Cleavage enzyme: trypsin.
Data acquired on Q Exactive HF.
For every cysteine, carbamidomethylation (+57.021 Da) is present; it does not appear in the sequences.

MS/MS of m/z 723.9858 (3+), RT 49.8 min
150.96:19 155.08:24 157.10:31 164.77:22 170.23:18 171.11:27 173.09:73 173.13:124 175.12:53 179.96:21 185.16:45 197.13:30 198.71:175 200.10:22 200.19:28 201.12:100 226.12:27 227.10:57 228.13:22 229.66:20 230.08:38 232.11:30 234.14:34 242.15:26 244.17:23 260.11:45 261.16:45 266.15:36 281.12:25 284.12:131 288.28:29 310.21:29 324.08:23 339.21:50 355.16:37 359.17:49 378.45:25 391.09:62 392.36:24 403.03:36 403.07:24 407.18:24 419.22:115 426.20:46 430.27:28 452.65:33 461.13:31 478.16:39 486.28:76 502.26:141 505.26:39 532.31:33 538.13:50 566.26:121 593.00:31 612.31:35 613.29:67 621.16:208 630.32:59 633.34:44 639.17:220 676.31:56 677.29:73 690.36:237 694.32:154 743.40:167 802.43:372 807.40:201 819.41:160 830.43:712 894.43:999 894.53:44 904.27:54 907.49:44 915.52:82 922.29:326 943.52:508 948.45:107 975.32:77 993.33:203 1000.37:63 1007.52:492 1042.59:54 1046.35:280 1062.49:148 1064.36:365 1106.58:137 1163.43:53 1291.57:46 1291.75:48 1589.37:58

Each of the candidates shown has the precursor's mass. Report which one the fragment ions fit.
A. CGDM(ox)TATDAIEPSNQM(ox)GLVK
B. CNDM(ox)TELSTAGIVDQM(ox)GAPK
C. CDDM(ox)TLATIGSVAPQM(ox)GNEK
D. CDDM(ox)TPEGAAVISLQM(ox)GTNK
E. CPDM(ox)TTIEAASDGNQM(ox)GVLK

D - CDDM(ox)TPEGAAVISLQM(ox)GTNK.

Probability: 0.99
Peak identities: {"171.11": "AV internal", "173.09": "y3-NH3^2", "173.13": "IS-CO internal", "200.10": "GAA internal", "201.12": "IS internal", "227.10": "PE internal", "242.15": "LQ internal", "261.16": "y2", "284.12": "PEG internal", "355.16": "PEGA internal", "391.09": "b3", "419.22": "y4", "426.20": "PEGAA internal", "502.26": "y5-CH4SO", "538.13": "b4", "566.26": "y5", "621.16": "b5-H2O", "630.32": "y6-CH4SO", "639.17": "b5", "676.31": "y6-H2O", "677.29": "y6-NH3", "694.32": "y6", "743.40": "y7-CH4SO", "807.40": "y7", "830.43": "y8-CH4SO", "894.43": "y8", "904.27": "b8-H2O", "922.29": "b8", "943.52": "y9-CH4SO", "975.32": "b9-H2O", "993.33": "b9", "1000.37": "b10-CH4SO", "1007.52": "y9", "1042.59": "y10-CH4SO", "1046.35": "b10-H2O", "1064.36": "b10", "1106.58": "y10", "1163.43": "b11"}